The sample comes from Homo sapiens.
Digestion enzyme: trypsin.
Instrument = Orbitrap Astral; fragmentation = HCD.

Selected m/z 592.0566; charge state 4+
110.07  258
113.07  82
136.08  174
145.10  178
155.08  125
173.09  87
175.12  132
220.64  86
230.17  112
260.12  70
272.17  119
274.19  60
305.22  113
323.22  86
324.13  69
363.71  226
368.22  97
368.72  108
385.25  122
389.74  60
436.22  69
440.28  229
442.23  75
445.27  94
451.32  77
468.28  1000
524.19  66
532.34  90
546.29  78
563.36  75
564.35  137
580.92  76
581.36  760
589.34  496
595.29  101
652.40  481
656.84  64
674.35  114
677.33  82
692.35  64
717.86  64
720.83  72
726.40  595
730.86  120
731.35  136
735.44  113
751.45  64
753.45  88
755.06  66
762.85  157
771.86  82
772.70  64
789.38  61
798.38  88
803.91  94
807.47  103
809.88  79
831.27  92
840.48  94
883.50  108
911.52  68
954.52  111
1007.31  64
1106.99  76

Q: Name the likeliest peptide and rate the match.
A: {"(+304.21)-YLATASTM(+15.99)DHAR(+0.98)HGFLPR": "probable, 90%"}

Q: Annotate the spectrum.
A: 110.07 -> imm H; 136.08 -> imm Y; 145.10 -> internal AT-CO; 155.08 -> internal AT-H2O; 173.09 -> internal AT; 175.12 -> y1; 260.12 -> internal TAS; 272.17 -> y2; 305.22 -> tag ion; 363.71 -> y6 2+; 385.25 -> y3; 440.28 -> a1; 468.28 -> b1; 546.29 -> y9 2+; 563.36 -> b2-H2O; 581.36 -> b2; 589.34 -> y5; 595.29 -> y10-NH3 2+; 652.40 -> b3; 677.33 -> y11 2+; 726.40 -> y6; 735.44 -> b4-H2O; 753.45 -> b4; 762.85 -> y13-NH3 2+; 798.38 -> y14-NH3 2+; 883.50 -> y7; 911.52 -> b6; 954.52 -> y8

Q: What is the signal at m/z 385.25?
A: m/z 385.25 is due to y3, that is, the last 3 residues (LPR), charge 1+.